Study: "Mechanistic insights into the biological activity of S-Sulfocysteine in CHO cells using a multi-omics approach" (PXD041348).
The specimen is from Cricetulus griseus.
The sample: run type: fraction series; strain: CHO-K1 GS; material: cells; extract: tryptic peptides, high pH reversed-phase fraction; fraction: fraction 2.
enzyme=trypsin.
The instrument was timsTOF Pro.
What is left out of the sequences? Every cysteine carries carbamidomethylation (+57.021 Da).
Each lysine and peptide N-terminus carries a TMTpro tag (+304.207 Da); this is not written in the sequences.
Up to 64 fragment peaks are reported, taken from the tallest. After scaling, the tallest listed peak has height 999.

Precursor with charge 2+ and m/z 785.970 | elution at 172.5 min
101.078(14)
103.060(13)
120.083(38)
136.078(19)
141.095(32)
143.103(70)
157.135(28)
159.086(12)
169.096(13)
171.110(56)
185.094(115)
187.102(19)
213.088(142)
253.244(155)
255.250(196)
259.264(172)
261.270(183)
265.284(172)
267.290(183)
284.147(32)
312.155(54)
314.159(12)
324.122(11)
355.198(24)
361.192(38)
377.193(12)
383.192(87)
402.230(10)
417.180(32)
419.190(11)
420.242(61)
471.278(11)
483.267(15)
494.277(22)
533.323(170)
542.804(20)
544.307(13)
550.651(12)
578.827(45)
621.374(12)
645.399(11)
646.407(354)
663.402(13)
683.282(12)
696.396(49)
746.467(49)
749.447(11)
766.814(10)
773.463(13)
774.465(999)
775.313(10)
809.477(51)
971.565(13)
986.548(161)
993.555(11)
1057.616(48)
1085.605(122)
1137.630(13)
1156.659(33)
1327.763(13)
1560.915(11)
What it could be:
- DLLQPDVAVALL (confidence 99%)
Modifications: only the fixed ones
Calculated mass: 1569.9302 Da
Bonds covered: 7 of 11
Specificity: one end was not made by the enzyme
Ions assigned: 213.09 PD internal | 312.16 PDV internal | 383.19 PDVA internal | 420.24 b1 | 533.32 b2 | 646.41 b3 | 746.47 a4 | 774.47 b4 | 986.55 b6 | 1057.62 a7 | 1085.61 b7 | 1156.66 b8